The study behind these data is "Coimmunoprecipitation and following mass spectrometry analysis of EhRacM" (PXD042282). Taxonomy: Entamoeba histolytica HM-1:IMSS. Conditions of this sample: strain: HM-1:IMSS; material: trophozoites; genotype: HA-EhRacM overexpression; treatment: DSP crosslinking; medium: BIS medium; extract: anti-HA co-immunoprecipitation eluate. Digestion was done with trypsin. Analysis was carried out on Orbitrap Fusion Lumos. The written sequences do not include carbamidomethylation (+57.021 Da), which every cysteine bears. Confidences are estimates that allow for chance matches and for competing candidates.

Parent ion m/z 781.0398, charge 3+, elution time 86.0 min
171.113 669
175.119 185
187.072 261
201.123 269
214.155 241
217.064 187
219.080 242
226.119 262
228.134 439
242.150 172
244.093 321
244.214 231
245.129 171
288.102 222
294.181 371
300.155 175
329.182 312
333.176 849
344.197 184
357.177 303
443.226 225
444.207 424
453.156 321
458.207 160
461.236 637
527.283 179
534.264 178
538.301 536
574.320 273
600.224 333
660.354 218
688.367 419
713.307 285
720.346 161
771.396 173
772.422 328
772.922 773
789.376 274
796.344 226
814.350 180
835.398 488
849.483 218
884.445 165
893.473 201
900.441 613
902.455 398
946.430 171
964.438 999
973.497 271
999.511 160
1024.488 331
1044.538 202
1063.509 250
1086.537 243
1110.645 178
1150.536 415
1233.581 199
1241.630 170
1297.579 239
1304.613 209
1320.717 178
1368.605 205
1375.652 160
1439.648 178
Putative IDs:
1. AVGEGLFDLAAM(+15.99)SVEM(+15.99)NIQGEK, probability 0.99
Mods: oxidation on M12 and oxidation on M16; Elemental formula: C99H161N25O36S2; Calculated monoisotopic mass: 2340.0977 Da; Precursor mass error: -0.1 ppm; Explained intensity: 63%; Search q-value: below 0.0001; Species: Entamoeba histolytica; Neutral mass: 2340.098 Da; Order taken from the database: A1-V2, G5-L6, F7-D8, G20-K22
Ion assignments: b2 = 171.113; int(GE) = 187.072; int(IQ-CO) = 214.155; int(AM(+15.99)) = 219.080; b3 = 228.134; int(IQ) = 242.150; int(GEG) = 244.093; int(EGL) = 300.155; a4 = 329.182; y3 = 333.176; b4 = 357.177; y4-H2O = 443.226; y4-NH3 = 444.207; y4 = 461.236; b6 = 527.283; y5 = 574.320; y6 = 688.367; y7-CH4SO = 771.396; b8 = 789.376; y7 = 835.398; b9-H2O = 884.445; y8-CH4SO = 900.441; b9 = 902.455; y8-H2O = 946.430; y8 = 964.438; b10 = 973.497; y9-CH4SO = 999.511; b11 = 1044.538; y9 = 1063.509; y10-CH4SO = 1086.537; y10 = 1150.536; y11-CH4SO = 1233.581; y11 = 1297.579; y12-CH4SO = 1304.613; y12 = 1368.605; y13-CH4SO = 1375.652; y13 = 1439.648